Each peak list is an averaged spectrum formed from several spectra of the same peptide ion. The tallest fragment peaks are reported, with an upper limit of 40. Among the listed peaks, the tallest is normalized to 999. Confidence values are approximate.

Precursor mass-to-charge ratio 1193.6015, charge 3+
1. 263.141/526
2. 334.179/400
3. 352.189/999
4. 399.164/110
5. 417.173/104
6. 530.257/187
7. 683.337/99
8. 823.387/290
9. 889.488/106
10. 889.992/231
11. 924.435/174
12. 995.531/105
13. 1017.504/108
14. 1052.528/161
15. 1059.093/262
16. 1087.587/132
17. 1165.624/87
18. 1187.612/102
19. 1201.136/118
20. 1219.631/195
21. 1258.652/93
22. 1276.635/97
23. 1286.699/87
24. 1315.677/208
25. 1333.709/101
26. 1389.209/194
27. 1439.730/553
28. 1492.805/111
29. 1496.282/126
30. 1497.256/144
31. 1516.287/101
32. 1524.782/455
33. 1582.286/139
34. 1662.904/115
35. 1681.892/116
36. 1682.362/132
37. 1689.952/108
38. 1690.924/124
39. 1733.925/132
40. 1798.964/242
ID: SQSN(+0.98)LGITFNDLYEYVAGLKQAIKTPSEEYAK - 0.80 / SQSNLGITFN(+0.98)DLYEYVAGLKQAIKTPSEEYAK - 0.10
The peaks do not settle the modification site.
Protein: Glutamate--cysteine ligase (gshA, P0A6W9) | Residues: 245-276 | Taxon: Escherichia coli
Labelled peaks (best match): y25²⁺ (1439.730) | int YV (263.141) | y27²⁺ (1524.782) | int YVA (334.179) | y7 (823.387) | y23²⁺ (1315.677) | y11-NH3 (1219.631) | y24²⁺ (1389.209) | y8 (924.435) | y9 (1052.528) | y30²⁺ (1682.362) | y16 (1733.925) | y26²⁺ (1496.282) | y21²⁺ (1201.136) | y15 (1662.904) | y13 (1492.805) | p-H2O³⁺ (1187.612) | y27-NH3²⁺ (1516.287) | b7-H2O (683.337) | y22²⁺ (1258.652) | y10 (1165.624)

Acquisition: Species: Escherichia coli. The method of fragmentation was HCD.